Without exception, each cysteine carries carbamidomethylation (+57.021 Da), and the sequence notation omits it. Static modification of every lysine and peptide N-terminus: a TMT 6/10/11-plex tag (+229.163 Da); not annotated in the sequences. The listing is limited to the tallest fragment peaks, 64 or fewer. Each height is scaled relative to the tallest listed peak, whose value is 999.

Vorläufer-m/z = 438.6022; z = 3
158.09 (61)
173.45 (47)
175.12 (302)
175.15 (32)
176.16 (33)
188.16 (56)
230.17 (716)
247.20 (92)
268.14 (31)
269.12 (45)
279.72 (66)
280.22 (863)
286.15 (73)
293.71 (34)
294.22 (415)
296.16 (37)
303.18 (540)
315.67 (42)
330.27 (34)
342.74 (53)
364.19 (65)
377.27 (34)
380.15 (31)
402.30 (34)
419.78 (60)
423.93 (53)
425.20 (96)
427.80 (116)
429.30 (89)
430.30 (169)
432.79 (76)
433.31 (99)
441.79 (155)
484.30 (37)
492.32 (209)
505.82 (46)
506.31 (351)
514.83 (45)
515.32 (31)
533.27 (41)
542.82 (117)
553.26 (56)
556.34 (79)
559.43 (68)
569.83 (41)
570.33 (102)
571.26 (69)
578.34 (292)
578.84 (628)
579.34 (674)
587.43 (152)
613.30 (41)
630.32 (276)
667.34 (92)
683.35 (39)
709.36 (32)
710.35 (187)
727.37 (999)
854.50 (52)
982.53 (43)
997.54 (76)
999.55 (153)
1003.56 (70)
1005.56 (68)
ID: KPPTEQR
Confidence: 99%
Theoretical neutral mass: 1312.7869 Da
Matched intensity: 49%
Order taken from the database: none
Assigned peaks:
158.09 y1-NH3
175.12 y1
230.17 tag ion
286.15 y2-NH3
294.22 b1 2+
303.18 y2
315.67 y5 2+
342.74 b2 2+
364.19 y6 2+
425.20 PPTE internal
432.79 b4-H2O 2+
441.79 b4 2+
506.31 b5 2+
533.27 y4
553.26 PPTEQ internal
559.43 a1
587.43 b1
613.30 y5-NH3
630.32 y5
709.36 y6-H2O
710.35 y6-NH3
727.37 y6

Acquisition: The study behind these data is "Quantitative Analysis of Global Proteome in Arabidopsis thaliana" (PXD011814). Sample species: Arabidopsis thaliana. Conditions of this sample: material: seedling. Enzyme used for proteolysis: trypsin. Data were collected with HCD fragmentation on Q Exactive.